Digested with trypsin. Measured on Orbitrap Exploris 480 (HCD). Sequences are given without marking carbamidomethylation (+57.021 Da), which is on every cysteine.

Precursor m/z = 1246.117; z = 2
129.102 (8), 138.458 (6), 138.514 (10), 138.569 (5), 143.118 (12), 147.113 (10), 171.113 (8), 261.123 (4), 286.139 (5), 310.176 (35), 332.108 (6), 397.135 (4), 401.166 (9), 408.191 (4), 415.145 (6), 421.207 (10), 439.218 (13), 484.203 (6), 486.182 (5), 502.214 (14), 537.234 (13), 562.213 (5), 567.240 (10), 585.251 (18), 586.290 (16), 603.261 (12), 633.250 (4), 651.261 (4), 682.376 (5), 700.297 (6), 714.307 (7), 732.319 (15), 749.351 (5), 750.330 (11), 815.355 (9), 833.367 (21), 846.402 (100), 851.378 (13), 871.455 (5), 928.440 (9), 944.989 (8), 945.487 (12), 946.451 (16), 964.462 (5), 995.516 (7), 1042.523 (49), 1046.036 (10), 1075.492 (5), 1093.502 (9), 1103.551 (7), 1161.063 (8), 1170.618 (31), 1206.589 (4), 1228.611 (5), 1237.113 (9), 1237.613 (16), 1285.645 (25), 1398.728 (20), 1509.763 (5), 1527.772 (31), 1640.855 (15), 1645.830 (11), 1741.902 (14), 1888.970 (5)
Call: AVDDTTFTIELDKPVPYFEYK (0.99)
PTMs: none
Formula: C117H171N23O37
Explained intensity: 89%
From protein: ABC transporter substrate-binding protein (FRZ02_12165, A0ABY3H4B0)
Protein positions: 169-189
Taxon: Streptomyces albidoflavus
Observed mass: 2490.219 Da
Order not fixed by the main ion series: A1-V2, P14-V15
Annotated peaks:
129.102,y1-H2O
143.118,a2
147.113,y1
171.113,b2
261.123,int PY
286.139,b3
310.176,y2
332.108,int DDT
401.166,b4
408.191,int PYF
421.207,y3-H2O
439.218,y3
484.203,b5-H2O
502.214,b5
537.234,int PYFE
585.251,b6-H2O
586.290,y4
603.261,b6
700.297,int PYFEY
732.319,b7-H2O
749.351,y5
750.330,b7
833.367,b8-H2O
846.402,y6
851.378,b8
871.455,y14^2+
928.440,y7-NH3
944.989,y15^2+
945.487,y15^2+ isotope
946.451,b9-H2O
964.462,b9
995.516,y16^2+
1042.523,y8
1046.036,y17^2+
1075.492,b10-H2O
1093.502,b10
1103.551,y18^2+
1161.063,y19^2+
1170.618,y9
1206.589,b11
1237.113,parent-H2O^2+
1237.613,parent-NH3^2+
1285.645,y10
1398.728,y11
1509.763,y12-H2O
1527.772,y12
1640.855,y13
1645.830,b15
1741.902,y14
1888.970,y15